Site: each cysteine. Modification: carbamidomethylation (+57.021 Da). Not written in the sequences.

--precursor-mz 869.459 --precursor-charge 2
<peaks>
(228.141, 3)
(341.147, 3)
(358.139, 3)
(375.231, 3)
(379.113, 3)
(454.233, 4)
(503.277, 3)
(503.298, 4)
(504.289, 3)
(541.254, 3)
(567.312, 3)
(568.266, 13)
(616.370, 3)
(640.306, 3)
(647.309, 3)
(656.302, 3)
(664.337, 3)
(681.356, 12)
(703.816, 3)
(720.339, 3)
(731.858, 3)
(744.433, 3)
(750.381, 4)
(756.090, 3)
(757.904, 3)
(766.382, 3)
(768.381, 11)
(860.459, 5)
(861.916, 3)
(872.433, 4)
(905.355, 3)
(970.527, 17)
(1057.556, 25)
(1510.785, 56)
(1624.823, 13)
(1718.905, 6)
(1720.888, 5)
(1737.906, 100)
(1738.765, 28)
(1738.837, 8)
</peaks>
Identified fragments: 1737.906 [precursor], 1510.785 [y13], 1057.556 [y9], 970.527 [y8], 568.266 [b5], 1624.823 [y14], 681.356 [b6], 768.381 [b7], 860.459 [precursor-H2O^2], 750.381 [b7-H2O], 503.298 [y4], 341.147 [int. PDQ], 375.231 [y3], 744.433 [y6], 664.337 [b6-NH3], 616.370 [y5]
Call: INPDQLSPEQIQSIR 99%
Mods: none | Calculated monoisotopic mass: 1736.9057 Da | From protein: Uncharacterized protein (Amuc_1127, B2UR68) | Residues: 2-16 | Taxon: Akkermansia muciniphila | Order not fixed by the main ion series: P3-Q5, P8-E9, S13-R15

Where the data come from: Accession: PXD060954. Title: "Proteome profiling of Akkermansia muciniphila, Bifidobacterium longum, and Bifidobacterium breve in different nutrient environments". Species: Akkermansia muciniphila ATCC BAA-835. Sample details: strain: ATCC BAA-835; treatment: monoculture; medium: BHI base medium; material: cell pellet; time: 24 h. The peptides come from proteins digested with trypsin. Note that the instrument was timsTOF Pro.